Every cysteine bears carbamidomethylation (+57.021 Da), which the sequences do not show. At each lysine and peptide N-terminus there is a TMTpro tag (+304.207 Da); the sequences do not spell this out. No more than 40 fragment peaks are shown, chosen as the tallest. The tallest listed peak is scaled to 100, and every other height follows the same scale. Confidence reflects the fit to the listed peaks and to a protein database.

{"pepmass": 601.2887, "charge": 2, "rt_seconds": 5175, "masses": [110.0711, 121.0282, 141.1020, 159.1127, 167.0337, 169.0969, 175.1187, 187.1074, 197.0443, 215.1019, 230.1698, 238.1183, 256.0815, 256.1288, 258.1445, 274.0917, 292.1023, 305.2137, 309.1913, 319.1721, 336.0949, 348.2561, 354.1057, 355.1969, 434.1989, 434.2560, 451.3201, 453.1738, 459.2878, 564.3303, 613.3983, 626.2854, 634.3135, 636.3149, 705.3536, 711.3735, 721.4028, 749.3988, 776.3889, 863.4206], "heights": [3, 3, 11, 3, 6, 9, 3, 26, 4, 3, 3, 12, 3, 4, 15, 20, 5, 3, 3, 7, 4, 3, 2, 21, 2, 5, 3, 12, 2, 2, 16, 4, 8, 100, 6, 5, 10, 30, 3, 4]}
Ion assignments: 453.1738 -> y4 | 434.2560 -> b1 +E | 636.3149 -> b3 +SD | 749.3988 -> b4 +I | 187.1074 -> y2-H3PO4 | 258.1445 -> y3-H3PO4 | 355.1969 -> y4-H3PO4 | 721.4028 -> a4 | 141.1020 -> int PA-CO | 169.0969 -> int PA | 336.0949 -> int PAS[+79.9663] | 305.2137 -> whole tag
Best candidate: ESDIPAS[+79.9663]V
Certainty: high
Molecular formula: C42[13C]7H82N9[15N]2O21P; Precursor error: +2.4 ppm; Cleavages seen: 3 of 7; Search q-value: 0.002; Precursor neutral mass: 1200.563 Da

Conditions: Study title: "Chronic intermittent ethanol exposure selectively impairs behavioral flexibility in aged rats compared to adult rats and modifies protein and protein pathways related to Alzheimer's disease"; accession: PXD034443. This sample is of Rattus norvegicus origin. Experimental condition: material: hippocampus; time: aged (70 weeks old at start); extract: phosphopeptide enrichment; tmt mix: ethanol gavage and water gavage rats; fraction: 11. Protease used: trypsin. What were the spectra measured on? Q Exactive HF.